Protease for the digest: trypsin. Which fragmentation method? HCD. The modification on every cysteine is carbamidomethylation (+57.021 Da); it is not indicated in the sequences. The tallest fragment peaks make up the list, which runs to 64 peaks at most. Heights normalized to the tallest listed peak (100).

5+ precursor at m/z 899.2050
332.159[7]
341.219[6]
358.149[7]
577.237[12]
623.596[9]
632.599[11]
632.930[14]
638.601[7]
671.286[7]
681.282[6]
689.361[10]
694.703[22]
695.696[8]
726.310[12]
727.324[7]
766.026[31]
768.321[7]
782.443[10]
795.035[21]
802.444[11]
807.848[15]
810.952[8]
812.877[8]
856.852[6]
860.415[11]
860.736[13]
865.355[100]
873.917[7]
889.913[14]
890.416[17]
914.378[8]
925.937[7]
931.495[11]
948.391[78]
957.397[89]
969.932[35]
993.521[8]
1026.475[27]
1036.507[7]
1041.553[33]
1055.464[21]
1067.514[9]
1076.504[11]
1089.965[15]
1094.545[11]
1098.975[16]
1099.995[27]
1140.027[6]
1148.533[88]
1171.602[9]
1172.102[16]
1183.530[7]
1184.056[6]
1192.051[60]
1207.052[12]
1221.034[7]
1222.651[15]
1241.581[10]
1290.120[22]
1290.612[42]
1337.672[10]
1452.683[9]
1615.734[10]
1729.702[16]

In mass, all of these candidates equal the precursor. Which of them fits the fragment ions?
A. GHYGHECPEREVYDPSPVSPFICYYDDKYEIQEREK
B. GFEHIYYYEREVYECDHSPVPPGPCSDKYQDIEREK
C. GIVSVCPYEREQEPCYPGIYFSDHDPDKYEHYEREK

Which one? A, GHYGHECPEREVYDPSPVSPFICYYDDKYEIQEREK. b and y ions that find a matching peak: 30 for A, 0 for B and 1 for C.

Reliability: 99%
Fragment annotation:
- internal SPF, 332.16
- b3, 358.15
- b14(3+), 577.24
- b16(3+), 638.60
- b6, 681.28
- y5, 689.36
- b12(2+), 726.31
- y17(3+), 766.03
- y18(3+), 795.04
- y6, 802.44
- b13(2+), 807.85
- b14-NH3(2+), 856.85
- y20(3+), 860.42
- b14(2+), 865.36
- y13(2+), 889.91
- y13(2+) M+1, 890.42
- y7, 931.50
- b16-H2O(2+), 948.39
- b16(2+), 957.40
- y14(2+), 969.93
- y15(2+), 1026.48
- b18(2+), 1055.46
- b19-H2O(2+), 1089.97
- y8, 1094.55
- b19(2+), 1098.98
- y16(2+), 1100.00
- y17-NH3(2+), 1140.03
- y17(2+), 1148.53
- y18-NH3(2+), 1183.53
- y18(2+), 1192.05
- b21(2+), 1221.03
- y9, 1222.65
- y19(2+), 1241.58
- y20(2+), 1290.12
- y20(2+) M+1, 1290.61
- y10, 1337.67
- y11, 1452.68
- b14, 1729.70